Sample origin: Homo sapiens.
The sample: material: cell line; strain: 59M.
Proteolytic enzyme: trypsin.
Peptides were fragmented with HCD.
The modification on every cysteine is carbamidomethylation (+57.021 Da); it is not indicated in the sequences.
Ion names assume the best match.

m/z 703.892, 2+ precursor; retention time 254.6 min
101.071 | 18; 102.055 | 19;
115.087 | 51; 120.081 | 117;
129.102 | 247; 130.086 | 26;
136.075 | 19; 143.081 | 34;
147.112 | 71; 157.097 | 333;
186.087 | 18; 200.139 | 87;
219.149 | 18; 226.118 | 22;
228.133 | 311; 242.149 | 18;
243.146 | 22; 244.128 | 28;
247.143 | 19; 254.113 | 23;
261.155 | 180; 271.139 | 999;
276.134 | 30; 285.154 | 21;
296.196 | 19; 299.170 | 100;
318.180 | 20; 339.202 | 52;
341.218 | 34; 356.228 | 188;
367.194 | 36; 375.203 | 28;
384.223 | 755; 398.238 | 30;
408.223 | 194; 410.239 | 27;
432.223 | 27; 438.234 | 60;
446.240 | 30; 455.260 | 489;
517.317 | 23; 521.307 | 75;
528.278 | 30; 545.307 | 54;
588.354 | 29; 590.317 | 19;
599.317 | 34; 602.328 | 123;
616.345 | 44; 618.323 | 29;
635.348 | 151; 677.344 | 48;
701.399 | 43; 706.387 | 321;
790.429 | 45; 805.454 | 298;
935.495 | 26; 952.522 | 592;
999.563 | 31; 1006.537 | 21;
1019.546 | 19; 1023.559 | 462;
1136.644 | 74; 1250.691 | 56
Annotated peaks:
immonium F: 120.081
a1: 129.102
y1-NH3: 130.086
y1: 147.112
b1: 157.097
int. AN: 186.087
int. NL-CO: 200.139
int. FV-CO: 219.149
int. NL: 228.133
a2: 243.146
y2-NH3: 244.128
int. FV: 247.143
b2-NH3: 254.113
y2: 261.155
b2: 271.139
int. VAN: 285.154
int. NLA: 299.170
int. AFV: 318.180
a3: 356.228
b3-NH3: 367.194
int. NLF: 375.203
b3: 384.223
int. VANL: 398.238
y3: 408.223
int. FVAN: 432.223
b4-NH3: 438.234
int. NLAF: 446.240
b4: 455.260
y4: 521.307
b5: 602.328
y5-NH3: 618.323
y5: 635.348
b6: 701.399
y6: 706.387
y7: 805.454
y8-NH3: 935.495
y8: 952.522
b9: 999.563
y9-NH3: 1006.537
y9: 1023.559
y10: 1136.644
y11: 1250.691
Proposed sequence: (carb)-LNLAFVANLFNK
Conf.: 0.99
Modifications: carbamylation on the N-terminus
Monoisotopic mass: 1405.7718 Da
Matched intensity: 91%
Bonds covered: 11 of 11
From protein: Plastin-3 (PLS3, P13797)
Organism: Homo sapiens
Stretches of unproven order: none